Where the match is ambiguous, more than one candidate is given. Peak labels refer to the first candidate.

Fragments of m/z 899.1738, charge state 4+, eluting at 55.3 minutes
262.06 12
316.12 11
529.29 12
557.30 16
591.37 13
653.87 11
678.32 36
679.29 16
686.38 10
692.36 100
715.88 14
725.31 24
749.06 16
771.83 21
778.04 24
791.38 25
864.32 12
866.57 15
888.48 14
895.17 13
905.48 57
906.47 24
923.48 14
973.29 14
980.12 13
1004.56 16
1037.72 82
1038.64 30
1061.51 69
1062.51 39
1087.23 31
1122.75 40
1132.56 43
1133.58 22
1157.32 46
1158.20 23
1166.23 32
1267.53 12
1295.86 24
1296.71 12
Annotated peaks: 591.37 y5 | 678.32 y6 +S | 791.38 y7 +L | 905.48 y8 +N | 1004.56 y9 +V | 1061.51 y10 +G | 1132.56 y11 +A | 980.12 b18²⁺ | 653.87 b18³⁺ | 1087.23 b20²⁺ +DV | 725.31 b20³⁺ | 1122.75 b21²⁺ +A | 749.06 b21³⁺ | 1166.23 b22²⁺ +S | 778.04 b22³⁺ | 1267.53 b24²⁺ +MA | 1295.86 b25²⁺ +G | 316.12 y3-NH3 | 888.48 y8-NH3 | 1157.32 b22-H2O²⁺ | 692.36 b19³⁺ or b6-H2O | 864.32 b25³⁺ or b9-NH3 | 866.57 b16²⁺ or y17-H2O²⁺ | 1037.72 b19²⁺ or y30³⁺ | 679.29 y6 iso1 | 906.47 y8 iso1 | 1062.51 y10 iso1 | 1133.58 y11 iso1
Proposed sequence: NKLKEPGGGSFRDDDDINDVASMAGVNLSEESAR [90%]
Formula: C147H237N45O58S; Precursor mass error: -1.1 ppm; Bonds covered: 11 of 33; Taxon: Mus musculus; Order not shown by the fragments: N1-N18, D19-V20, E30-R34

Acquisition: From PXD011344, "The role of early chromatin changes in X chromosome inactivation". The material is from Mus musculus. Sample conditions: strain: TX1072 female embryonic stem cell line or derived clone; material: embryonic stem cell nuclear extract; extract: anti-FLAG immunoprecipitation, on-bead digest. Cleavage enzyme: trypsin. The peptide ions were fragmented by HCD; the mass spectrometer was Orbitrap Fusion. Expect fragment mass errors of up to 0.5 m/z.